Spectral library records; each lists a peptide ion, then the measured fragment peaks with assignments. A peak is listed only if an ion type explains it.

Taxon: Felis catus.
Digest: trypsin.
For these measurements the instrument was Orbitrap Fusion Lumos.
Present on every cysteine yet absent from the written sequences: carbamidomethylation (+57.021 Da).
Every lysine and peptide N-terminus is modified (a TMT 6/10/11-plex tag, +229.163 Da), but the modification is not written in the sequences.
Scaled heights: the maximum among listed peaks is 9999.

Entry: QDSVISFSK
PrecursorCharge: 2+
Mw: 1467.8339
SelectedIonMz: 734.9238
mz_values: [1111.607,1093.572,1006.539,996.587,988.526,909.555,859.465,841.460,810.489,772.436,726.409,725.916,697.404,659.353,641.342,631.357,610.372,560.285,473.253,463.306,445.259,376.274,358.227,330.233,230.169,120.080]
intensity_values: [3632,1511,1182,5664,1102,1498,2880,889,4819,5083,2565,2870,7308,6593,655,1996,2630,3837,7613,3601,628,2543,3154,1493,9999,271]
ion: ["y8","b8","b7","y7","b7-H2O","y6","b6","b6-H2O","y5","b5","p-NH3^2","p-H2O^2","y4","b4","b4-H2O","a4","y3","b3","b2","y2","a2","y1","b1","a1","whole tag","immonium F"]
Probability correct: 99%

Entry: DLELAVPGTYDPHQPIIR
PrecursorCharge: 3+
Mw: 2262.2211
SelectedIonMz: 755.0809
mz_values: [1393.726,1296.668,1138.602,975.538,870.516,860.511,771.446,763.458,746.438,743.448,700.408,672.411,626.399,587.324,534.220,498.341,458.280,430.759,422.245,382.232,363.177,345.196,256.128,254.151,238.119,235.119,230.170,211.143,183.149,175.119,155.081,136.075,110.071,101.071]
intensity_values: [1987,529,651,672,3807,8925,9999,846,548,1014,6327,688,1264,4758,1971,3222,661,1604,386,832,762,842,822,457,430,2075,4196,399,724,1349,2678,1411,1432,469]
ion: ["y12","y11","y9","y8","b6","y7","b5","y6","y6-NH3","a5","b4","a4","y5","b3","int. PGTYD","y4","b2","y7^2","y7-NH3^2","y6^2","int. PHQ","b1","int. PGT","int. VPG","int. PGT-H2O","int. PH","whole tag","int. PI","int. PI-CO","y1","int. PG","immonium Y","immonium H","immonium Q"]
Probability correct: 99%

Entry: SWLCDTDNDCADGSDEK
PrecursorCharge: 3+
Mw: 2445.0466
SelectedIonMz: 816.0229
mz_values: [1336.562,1319.542,1318.546,1225.515,1221.537,1110.489,1107.493,1092.478,1089.480,992.468,964.472,950.459,932.448,891.420,879.422,873.409,861.411,776.394,764.396,748.398,746.387,707.374,689.367,620.343,616.364,602.327,588.369,505.317,503.280,492.138,487.306,485.270,475.285,467.224,462.125,446.150,390.104,377.112,376.275,347.101,345.104,317.201,289.206,276.064,248.070,232.074,230.169,230.076,217.081,204.079,199.070,189.086,187.071,173.055,133.042]
intensity_values: [2477,580,388,650,1189,1407,4848,439,579,2439,280,3886,1155,7319,8544,237,1483,4765,8554,1378,1151,2854,328,4975,9999,334,1649,7201,5590,364,1936,693,1117,368,288,731,295,323,5512,1094,403,2364,271,1604,233,435,3774,1074,651,722,502,353,356,309,2213]
ion: ["b9","b9-NH3","b9-H2O","y9","b8","y8","b7","y8-H2O","b7-H2O","b6","a6","y7","y7-H2O","b5","y6","b5-H2O","y6-H2O","b4","y5","a4","y5-H2O","y4","y4-H2O","y3","b3","y3-H2O","a3","y2","b2","int. CDTD","y2-H2O","b2-H2O","a2","y7-NH3^2","int. DCAD","int. DTDN","int. NDC","int. CDT","y1","int. DCA","int. DND","b1","a1","int. CD","int. CD-CO","int. CA","whole tag","int. DN","int. DT","int. CA-CO","int. DT-H2O","int. DT-CO","int. AD","int. DG","immonium C(cam)"]
Probability correct: 99%

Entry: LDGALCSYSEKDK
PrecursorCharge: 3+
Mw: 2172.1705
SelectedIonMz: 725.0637
mz_values: [1064.634,915.966,899.453,858.451,849.439,841.939,737.888,719.056,699.423,586.337,532.818,515.302,491.301,458.279,424.784,376.275,343.252,315.259,230.169,136.075]
intensity_values: [1273,2714,3966,2779,928,788,965,1724,1690,1709,721,970,7058,4578,981,9999,1373,1272,9715,1701]
ion: ["y5","y12^2","b12^2","y11^2","y11-H2O^2","b11^2","y8^2","p-H2O^3","b5","b4","y5^2","b3","y2","b2","y3^2","y1","b1","a1","whole tag","immonium Y"]
Probability correct: 99%